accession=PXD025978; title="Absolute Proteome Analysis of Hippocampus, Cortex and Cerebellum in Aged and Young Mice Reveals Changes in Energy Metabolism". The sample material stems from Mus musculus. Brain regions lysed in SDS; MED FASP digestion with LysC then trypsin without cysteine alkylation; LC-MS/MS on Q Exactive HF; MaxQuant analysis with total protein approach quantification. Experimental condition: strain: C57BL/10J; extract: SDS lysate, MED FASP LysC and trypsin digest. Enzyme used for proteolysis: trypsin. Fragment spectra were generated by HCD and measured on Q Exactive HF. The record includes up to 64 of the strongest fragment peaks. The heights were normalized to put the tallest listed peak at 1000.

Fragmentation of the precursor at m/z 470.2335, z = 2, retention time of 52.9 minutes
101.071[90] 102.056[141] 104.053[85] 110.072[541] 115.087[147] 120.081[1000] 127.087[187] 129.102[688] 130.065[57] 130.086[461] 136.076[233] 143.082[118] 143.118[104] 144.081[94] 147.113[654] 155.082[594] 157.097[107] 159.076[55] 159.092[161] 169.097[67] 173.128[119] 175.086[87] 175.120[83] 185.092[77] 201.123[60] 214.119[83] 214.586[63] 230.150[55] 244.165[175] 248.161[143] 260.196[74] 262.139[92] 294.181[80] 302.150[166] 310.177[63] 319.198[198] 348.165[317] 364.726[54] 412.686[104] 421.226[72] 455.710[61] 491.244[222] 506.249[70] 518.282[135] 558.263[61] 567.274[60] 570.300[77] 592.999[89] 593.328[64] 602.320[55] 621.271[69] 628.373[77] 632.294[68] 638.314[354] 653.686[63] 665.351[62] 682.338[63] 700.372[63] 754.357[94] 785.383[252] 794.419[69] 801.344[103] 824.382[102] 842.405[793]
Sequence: PGFFGDATK
ID confidence: 99%
Chemical formula: C44H62N10O13; Calculated monoisotopic mass: 938.4498 Da; Error: +2.8 ppm; Intensity explained: 54%; Bond coverage: 7 of 8; Protein match: Basement membrane-specific heparan sulfate proteoglycan core protein (Hspg2, Q05793); Position in protein: 797-805; Taxon: Mus musculus; Observed mass: 938.452 Da; Stretches of unproven order: G5-D6
Explained peaks: 147.113 y1 +K; 248.161 y2 +T; 319.198 y3 +A; 491.244 y5 +GD; 638.314 y6 +F; 785.383 y7 +F; 842.405 y8 +G; 155.082 b2 +PG; 302.150 b3 +F; 621.271 b6 +FGD; 129.102 y1-H2O; 130.086 y1-NH3; 230.150 y2-H2O; 127.087 a2; 120.081 immonium F